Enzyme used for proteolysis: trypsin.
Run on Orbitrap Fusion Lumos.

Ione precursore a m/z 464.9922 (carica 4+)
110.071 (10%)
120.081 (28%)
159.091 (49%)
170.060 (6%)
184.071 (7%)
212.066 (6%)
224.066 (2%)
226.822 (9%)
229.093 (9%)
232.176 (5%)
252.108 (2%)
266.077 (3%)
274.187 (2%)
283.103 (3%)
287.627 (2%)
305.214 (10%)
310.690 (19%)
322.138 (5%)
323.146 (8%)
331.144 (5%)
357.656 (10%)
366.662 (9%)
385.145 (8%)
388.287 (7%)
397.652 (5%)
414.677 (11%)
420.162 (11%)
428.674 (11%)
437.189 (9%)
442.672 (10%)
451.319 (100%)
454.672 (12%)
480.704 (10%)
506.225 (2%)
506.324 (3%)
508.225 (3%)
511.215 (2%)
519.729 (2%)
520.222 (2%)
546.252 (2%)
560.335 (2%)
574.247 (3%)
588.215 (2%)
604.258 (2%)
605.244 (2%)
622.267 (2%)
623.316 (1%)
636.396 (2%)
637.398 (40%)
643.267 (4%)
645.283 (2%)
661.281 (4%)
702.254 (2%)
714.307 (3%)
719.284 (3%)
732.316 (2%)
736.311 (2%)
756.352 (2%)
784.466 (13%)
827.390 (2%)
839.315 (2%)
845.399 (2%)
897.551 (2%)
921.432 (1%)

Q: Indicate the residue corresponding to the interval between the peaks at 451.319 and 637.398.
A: The separation is 186.079, consistent with tryptophan (W) at residue mass 186.079.

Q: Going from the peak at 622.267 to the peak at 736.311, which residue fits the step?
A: Peak-to-peak difference 114.044; matches asparagine (N), residue mass 114.043.

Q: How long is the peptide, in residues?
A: The peptide is 14 residues long.

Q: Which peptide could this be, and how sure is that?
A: NNAGGHANHSLFWK[TMTpro] (very high)

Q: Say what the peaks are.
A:
451.319 y1
159.091 immonium W
637.398 y2
120.081 immonium F
310.690 y2-NH3++
784.466 y3
428.674 b9-NH3++
480.704 b10++
110.071 immonium H
305.214 whole tag
437.189 b9++
229.093 b2
323.146 int. HAN
212.066 b2-NH3
283.103 b3-NH3
719.284 b8-NH3
736.311 b8
252.108 int. NH
622.267 b7
605.244 b7-NH3
604.258 b7-H2O
897.551 y4

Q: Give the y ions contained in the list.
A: y1, y2, y3 and y4.

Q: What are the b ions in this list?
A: b2, b7, b8, b9 and b10.

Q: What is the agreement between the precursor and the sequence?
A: theoretical_mz=464.9923; error=-0.3 ppm.